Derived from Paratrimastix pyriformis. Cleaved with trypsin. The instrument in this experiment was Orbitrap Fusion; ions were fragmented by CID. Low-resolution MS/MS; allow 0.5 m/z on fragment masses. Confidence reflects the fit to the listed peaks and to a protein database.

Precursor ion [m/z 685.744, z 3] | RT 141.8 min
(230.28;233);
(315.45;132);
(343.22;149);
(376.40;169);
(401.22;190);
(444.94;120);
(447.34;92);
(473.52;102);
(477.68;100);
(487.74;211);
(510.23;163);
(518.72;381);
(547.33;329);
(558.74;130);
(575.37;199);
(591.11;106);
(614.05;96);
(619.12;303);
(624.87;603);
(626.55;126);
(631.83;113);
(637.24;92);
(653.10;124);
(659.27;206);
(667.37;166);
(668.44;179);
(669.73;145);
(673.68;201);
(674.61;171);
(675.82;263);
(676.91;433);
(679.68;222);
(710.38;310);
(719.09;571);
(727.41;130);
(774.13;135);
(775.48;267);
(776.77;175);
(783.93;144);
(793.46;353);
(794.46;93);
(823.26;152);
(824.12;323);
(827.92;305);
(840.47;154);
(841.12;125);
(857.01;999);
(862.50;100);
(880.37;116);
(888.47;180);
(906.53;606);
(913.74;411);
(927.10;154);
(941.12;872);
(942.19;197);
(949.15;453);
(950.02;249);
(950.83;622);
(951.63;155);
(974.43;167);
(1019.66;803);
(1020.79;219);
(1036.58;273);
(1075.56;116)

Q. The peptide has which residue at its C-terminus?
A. Arginine, i.e. R.

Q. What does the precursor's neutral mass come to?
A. 2054.210 Da, from (m/z − 1.00728) × 3.

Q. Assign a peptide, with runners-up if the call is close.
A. [TMT6plex]-IFESSLLPVLGLRPER
Posterior probability: 0.99

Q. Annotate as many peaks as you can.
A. 401.22 = y3, 727.41 = y6, 840.47 = y7, 1036.58 = y9, 518.72 = y9²⁺, 575.37 = y10²⁺, 631.83 = y11²⁺, 675.82 = y12²⁺, 719.09 = y13²⁺, 783.93 = y14²⁺, 857.01 = y15²⁺, 343.22 = b1, 793.46 = b5, 906.53 = b6, 1019.66 = b7, 558.74 = b8²⁺, 827.92 = b13²⁺, 941.12 = b15²⁺, 888.47 = b6-H2O, 794.46 = b5 13C, 1020.79 = b7 13C

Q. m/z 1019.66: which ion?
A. m/z 1019.66 = b7; the first 7 residues (IFESSLL), charge 1+.